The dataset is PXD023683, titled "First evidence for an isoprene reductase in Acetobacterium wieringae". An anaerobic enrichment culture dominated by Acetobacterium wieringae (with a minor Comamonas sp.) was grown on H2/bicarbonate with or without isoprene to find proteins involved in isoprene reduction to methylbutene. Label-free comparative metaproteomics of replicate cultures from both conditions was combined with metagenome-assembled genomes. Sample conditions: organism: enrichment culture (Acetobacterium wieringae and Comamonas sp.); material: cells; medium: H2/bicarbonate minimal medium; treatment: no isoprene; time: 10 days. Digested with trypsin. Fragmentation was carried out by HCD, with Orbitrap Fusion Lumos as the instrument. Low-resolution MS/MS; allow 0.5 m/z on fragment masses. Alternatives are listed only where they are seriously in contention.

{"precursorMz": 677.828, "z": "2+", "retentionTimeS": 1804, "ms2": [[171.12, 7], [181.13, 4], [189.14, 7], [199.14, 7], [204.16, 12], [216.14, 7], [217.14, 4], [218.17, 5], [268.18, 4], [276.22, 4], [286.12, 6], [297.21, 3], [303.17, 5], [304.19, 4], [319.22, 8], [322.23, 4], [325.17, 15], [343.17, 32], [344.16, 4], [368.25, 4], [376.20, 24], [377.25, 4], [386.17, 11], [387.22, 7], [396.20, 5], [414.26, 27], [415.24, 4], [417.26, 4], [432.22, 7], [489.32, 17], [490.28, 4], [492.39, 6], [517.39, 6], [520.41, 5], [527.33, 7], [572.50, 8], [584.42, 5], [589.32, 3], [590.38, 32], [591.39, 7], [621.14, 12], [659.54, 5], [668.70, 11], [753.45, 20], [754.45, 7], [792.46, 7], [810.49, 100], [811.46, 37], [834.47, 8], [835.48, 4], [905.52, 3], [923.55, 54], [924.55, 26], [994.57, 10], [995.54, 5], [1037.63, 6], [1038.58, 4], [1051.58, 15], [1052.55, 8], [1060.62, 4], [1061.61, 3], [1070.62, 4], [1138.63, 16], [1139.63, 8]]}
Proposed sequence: ESSGALGYTLGDGK (prob. 99%)
Chemical formula: C57H91N15O23
Monoisotopic mass: 1353.6412 Da
Bond coverage: 11 of 13
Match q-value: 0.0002
Measured neutral mass: 1353.641 Da
Interpreted peaks: 189.14 (a2), 199.14 (b2-H2O), 204.16 (y2), 217.14 (b2), 276.22 (a3), 286.12 (b3-H2O), 304.19 (b3), 319.22 (y3), 343.17 (b4-H2O), 376.20 (y4), 414.26 (b5-H2O), 432.22 (b5), 489.32 (y5), 490.28 (y5 M+1), 527.33 (b6-H2O), 584.42 (b7-H2O), 590.38 (y6), 591.39 (y6 M+1), 668.70 (precursor-H2O++), 753.45 (y7), 754.45 (y7 M+1), 792.46 (y8-H2O), 810.49 (y8), 811.46 (y8 M+1), 905.52 (y9-H2O), 923.55 (y9), 924.55 (y9 M+1), 994.57 (y10), 995.54 (y10 M+1), 1051.58 (y11), 1052.55 (y11 M+1), 1138.63 (y12), 1139.63 (y12 M+1)